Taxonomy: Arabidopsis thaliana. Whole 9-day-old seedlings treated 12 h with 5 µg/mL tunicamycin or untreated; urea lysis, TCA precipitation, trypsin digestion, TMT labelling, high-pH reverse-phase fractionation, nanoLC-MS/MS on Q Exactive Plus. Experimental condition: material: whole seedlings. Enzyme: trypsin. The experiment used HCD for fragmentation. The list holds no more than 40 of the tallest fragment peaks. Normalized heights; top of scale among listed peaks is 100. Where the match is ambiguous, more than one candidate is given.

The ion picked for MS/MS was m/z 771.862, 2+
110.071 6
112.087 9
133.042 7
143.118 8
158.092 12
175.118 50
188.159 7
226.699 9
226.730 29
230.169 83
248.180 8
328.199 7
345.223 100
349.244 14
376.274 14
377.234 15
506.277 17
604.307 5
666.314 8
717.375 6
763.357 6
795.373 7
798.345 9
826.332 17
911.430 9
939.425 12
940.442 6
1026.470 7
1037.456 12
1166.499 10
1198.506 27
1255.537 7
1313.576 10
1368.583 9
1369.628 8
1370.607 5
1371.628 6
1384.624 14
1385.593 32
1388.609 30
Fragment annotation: 175.118 is y1; 345.223 is y3; 604.307 is y6; 717.375 is y7; 1037.456 is y9; 1166.499 is y10; 377.234 is b1; 506.277 is b2; 666.314 is b3; 826.332 is b4; 939.425 is b5; 1026.470 is b6; 1198.506 is b8; 1255.537 is b9; 1368.583 is b10; 158.092 is y1-17; 328.199 is y3-17; 349.244 is a1; 798.345 is a4; 911.430 is a5; 763.357 is precursor-17(2+); 112.087 is Imm-R-17; 133.042 is Imm-C(cam); 230.169 is cleaved tag; 940.442 is b5 M+1
Putative IDs:
1. [TMT6plex]-FEC[Carbamidomethyl]C[Carbamidomethyl]LSGDGLR [0.99]
Modified residues: a TMT 6/10/11-plex tag on the N-terminus, carbamidomethylation on C3 and carbamidomethylation on C4; Formula: C61[13C]4H104N17[15N]O21S2; Matched intensity: 71%; Bonds covered: 9 of 10; Observed mass: 1541.709 Da; Order taken from the database: G7-D8